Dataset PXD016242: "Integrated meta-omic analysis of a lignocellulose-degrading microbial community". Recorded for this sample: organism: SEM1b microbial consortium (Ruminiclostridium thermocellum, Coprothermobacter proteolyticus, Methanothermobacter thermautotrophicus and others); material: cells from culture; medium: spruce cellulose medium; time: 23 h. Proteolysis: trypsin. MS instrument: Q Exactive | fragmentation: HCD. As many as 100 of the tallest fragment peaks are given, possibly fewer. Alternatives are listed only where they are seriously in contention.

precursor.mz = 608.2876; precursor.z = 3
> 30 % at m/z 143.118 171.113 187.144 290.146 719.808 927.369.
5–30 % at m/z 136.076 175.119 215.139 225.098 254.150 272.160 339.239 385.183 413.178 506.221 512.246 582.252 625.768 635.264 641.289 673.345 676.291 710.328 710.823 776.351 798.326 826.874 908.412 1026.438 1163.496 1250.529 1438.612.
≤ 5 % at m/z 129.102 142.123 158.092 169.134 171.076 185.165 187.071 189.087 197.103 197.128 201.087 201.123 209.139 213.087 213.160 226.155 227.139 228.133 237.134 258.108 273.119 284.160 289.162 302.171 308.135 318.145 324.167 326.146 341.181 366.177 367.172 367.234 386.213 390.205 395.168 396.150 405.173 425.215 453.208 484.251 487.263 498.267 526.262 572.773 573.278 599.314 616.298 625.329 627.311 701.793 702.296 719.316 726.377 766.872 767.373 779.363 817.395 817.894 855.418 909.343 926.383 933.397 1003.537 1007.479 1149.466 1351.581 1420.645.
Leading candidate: GITISTSHVEYETDN(deam)R
Confidence: secure
Modifications: deamidation on N15
Calculated mass: 1821.8381 Da
Error: +1.6 ppm
Cleavages seen: 14 of 15
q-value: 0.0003
Protein match: Elongation factor Tu (tuf, A3DJ00)
Position in protein: 60-75
Species: Acetivibrio thermocellus
Neutral mass: 1821.841 Da
Residues the ladder does not order: G1-I2
What each peak is: 136.076 immonium Y | 143.118 a2 | 158.092 y1-NH3 | 171.076 int(ST-H2O) | 171.113 b2 | 175.119 y1 | 187.144 int(IT-CO) | 189.087 int(ST) | 197.103 int(SH-CO) | 197.128 int(IT-H2O) | 201.123 int(IS) | 209.139 int(HV-CO) | 215.139 int(IT) | 225.098 int(SH) | 237.134 int(HV) | 254.150 b3-H2O | 272.160 b3 | 273.119 y2-NH3 | 284.160 int(TIS-H2O) | 290.146 y2 | 302.171 int(TIS) | 308.135 int(TSH-H2O) | 324.167 int(SHV) | 326.146 int(TSH) | 366.177 int(HVE) | 367.234 b4-H2O | 390.205 b8-H2O²⁺ | 405.173 y3 | 413.178 int(STSH) | 425.215 int(TSHV) | 453.208 int(SHVE) | 506.221 y4 | 582.252 y9²⁺ | 625.768 y10²⁺ | 635.264 y5 | 676.291 y11²⁺ | 719.808 y12²⁺ | 776.351 y13²⁺ | 798.326 y6 | 826.874 y14²⁺ | 927.369 y7 | 1026.438 y8 | 1163.496 y9 | 1250.529 y10 | 1351.581 y11 | 1438.612 y12